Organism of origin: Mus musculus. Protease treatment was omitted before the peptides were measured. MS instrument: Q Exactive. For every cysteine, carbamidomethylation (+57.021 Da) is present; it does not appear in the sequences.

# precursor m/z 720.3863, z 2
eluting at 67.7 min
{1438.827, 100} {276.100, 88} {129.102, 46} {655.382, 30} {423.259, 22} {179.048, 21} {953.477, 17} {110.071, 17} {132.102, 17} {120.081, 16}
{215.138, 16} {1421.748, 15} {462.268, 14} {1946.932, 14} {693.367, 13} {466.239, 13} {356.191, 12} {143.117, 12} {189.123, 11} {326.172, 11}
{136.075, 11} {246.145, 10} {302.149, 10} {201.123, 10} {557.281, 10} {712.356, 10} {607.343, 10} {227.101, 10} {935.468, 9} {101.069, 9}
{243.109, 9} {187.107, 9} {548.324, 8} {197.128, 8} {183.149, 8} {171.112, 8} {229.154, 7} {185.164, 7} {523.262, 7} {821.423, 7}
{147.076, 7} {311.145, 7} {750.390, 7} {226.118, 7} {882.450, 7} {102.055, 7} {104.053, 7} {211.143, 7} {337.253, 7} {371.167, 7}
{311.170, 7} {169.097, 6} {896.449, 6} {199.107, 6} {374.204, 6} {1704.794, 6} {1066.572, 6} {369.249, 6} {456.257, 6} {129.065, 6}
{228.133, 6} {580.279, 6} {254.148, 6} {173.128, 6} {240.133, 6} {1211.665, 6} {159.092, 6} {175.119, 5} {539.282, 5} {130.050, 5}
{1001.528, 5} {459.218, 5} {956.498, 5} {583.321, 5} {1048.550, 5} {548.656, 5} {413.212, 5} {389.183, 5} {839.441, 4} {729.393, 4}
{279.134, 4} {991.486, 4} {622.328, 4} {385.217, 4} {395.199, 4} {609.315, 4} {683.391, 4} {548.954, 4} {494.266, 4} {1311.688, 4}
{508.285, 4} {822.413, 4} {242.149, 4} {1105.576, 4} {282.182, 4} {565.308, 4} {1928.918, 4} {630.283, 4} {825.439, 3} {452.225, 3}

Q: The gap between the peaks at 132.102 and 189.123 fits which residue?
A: A difference of 57.021 is observed; it matches glycine (G), residue mass 57.021.

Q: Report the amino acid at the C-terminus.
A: Leucine or isoleucine, written L/I.

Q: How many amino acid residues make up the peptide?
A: The peptide is 20 residues long.

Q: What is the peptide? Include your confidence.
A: GAGGLGAGGLGAGGLGAGGL
Probability: 99%

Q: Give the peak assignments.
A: y1 +L 132.102, y2 +G 189.123, y3 +G 246.145, y5 +GA 374.204, y10 729.393, y13 +GGL 956.498, y18 1311.688, b2 +GA 129.065, b4 +GG 243.109, b5 +L 356.191, b6 +G 413.212, b12 839.441, b13 +G 896.449, b14 +G 953.477, b15 +L 1066.572, y2-H2O 171.112, y3-H2O 228.133, b6-H2O 395.199, b7-H2O 466.239, b8-H2O 523.262, b9-H2O 580.279, b10-H2O 693.367, b11-H2O 750.390, b12-H2O 821.423, b14-H2O 935.468, b15-H2O 1048.550, b16-H2O 1105.576, a2 101.069, a6 385.217, int LGA 242.149

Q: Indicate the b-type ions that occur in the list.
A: b2, b4, b5, b6, b12, b13, b14 and b15.

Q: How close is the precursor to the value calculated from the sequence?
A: The theoretical value, m/z 720.3837, yields a relative error of +3.6 ppm.

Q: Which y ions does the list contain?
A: y1, y2, y3, y5, y10, y13 and y18.